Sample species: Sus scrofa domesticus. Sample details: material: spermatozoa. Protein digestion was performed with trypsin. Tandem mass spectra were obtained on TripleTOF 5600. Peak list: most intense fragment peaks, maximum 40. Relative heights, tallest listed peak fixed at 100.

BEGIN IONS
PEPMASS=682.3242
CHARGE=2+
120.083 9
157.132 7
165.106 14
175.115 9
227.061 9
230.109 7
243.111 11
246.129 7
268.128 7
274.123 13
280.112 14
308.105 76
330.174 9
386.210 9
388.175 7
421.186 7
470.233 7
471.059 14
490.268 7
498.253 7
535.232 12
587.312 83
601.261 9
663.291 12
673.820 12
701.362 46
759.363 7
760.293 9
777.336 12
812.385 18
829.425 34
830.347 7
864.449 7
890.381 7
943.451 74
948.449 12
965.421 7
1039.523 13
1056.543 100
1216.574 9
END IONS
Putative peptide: FC(+57.02)LNQNPSLDR (99%)
PTMs: carbamidomethylation on C2
Elemental formula: C57H90N18O19S
Calculated mass: 1362.6350 Da
Precursor error: -0.9 ppm
Bonds covered: 7 of 10
Stretches of unproven order: S8-R11
Peak annotations: 490.268 [y4+], 587.312 [y5+], 701.362 [y6+], 829.425 [y7+], 943.451 [y8+], 1056.543 [y9+], 1216.574 [y10+], 308.105 [b2+], 421.186 [b3+], 535.232 [b4+], 663.291 [b5+], 777.336 [b6+], 386.210 [y3-NH3+], 812.385 [y7-NH3+], 1039.523 [y9-NH3+], 280.112 [a2+], 673.820 [prec-NH3++], 246.129 [internal C(+57.02)L-CO], 274.123 [internal C(+57.02)L], 470.233 [internal LNQN], 120.083 [Imm-F]